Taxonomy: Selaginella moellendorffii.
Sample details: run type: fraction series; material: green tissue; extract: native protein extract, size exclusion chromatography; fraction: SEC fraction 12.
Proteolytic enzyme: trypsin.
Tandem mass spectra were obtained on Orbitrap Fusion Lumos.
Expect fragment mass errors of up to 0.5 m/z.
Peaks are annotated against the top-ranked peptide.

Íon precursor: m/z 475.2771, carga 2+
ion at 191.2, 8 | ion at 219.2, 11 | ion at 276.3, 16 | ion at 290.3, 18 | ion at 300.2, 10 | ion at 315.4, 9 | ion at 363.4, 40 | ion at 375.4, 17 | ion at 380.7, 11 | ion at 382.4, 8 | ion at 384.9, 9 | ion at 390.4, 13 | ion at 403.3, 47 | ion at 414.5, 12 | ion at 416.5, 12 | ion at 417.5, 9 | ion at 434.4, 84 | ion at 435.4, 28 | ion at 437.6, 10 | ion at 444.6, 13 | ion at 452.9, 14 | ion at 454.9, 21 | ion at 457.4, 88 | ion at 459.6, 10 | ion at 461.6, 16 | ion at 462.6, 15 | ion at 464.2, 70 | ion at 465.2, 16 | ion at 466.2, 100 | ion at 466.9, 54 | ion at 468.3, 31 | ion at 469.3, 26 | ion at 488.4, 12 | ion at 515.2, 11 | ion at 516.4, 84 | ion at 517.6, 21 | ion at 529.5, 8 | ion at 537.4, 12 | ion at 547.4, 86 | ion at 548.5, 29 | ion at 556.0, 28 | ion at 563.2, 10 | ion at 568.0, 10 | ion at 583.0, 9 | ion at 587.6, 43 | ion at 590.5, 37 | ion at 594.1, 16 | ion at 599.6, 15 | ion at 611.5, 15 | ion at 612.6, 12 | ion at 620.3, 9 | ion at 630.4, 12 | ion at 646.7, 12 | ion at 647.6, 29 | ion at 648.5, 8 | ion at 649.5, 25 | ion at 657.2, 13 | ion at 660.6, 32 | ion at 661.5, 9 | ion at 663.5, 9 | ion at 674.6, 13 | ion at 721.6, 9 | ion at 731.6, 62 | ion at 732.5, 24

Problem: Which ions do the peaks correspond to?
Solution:
  466.2 p-H2O²⁺
  547.4 y5
  434.4 y4
  516.4 b5
  731.6 y7
  403.3 b4
  587.6 b6
  363.4 y3
  660.6 y6
  548.5 y5 iso1
  435.4 y4 iso1
  732.5 y7 iso1
  517.6 b5 iso1
  290.3 b3
  276.3 y2
  674.6 b7
  219.2 b2
  661.5 y6 iso1
  529.5 y5-H2O
  191.2 a2

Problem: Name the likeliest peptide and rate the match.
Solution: AFALLASTR, near certain, 99%

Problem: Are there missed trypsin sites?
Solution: Missed sites: 0.

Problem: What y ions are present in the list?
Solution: y2, y3, y4, y5, y6 and y7.

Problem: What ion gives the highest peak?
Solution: The ion at m/z 466.2 is p-H2O²⁺, corresponding to the whole peptide after loss of water.

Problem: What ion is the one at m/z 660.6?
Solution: The ion at m/z 660.6 is y6, corresponding to the last 6 residues (LLASTR), charge 1+.